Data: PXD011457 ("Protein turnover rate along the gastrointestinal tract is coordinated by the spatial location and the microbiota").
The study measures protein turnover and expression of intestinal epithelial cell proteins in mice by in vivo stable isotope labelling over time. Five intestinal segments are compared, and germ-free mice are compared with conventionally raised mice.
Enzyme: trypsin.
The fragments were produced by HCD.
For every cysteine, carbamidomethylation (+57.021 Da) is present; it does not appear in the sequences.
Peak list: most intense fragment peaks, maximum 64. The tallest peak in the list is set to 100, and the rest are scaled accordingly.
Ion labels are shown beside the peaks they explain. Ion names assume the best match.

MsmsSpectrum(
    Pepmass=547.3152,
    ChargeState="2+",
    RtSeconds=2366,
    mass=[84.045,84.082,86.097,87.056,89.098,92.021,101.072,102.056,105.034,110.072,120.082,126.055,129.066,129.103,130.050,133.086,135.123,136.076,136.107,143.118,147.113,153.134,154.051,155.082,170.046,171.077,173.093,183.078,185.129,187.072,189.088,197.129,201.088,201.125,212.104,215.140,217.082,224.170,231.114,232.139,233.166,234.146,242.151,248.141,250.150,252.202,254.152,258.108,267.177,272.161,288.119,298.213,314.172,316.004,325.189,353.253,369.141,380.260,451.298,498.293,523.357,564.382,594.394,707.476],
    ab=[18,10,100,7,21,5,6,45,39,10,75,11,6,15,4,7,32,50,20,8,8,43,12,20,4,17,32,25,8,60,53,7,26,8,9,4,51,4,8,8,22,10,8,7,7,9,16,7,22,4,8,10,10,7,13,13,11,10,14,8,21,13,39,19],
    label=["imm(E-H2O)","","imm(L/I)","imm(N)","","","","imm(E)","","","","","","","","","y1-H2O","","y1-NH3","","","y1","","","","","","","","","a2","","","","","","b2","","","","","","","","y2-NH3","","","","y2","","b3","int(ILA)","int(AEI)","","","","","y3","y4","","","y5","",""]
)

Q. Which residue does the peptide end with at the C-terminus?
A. K, lysine.

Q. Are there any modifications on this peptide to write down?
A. Yes, the peptide bears a heavy SILAC label on K10.

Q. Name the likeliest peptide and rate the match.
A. SEAEILAINK(+6.02) (99%)

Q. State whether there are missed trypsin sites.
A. It has none.

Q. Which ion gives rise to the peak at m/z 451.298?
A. At m/z 451.298: y4, corresponding to the last 4 residues (AINK), charge 1+.

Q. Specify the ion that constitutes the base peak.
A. The peak at m/z 86.097 is the ion imm(L/I), which here means the immonium ion of leucine or isoleucine.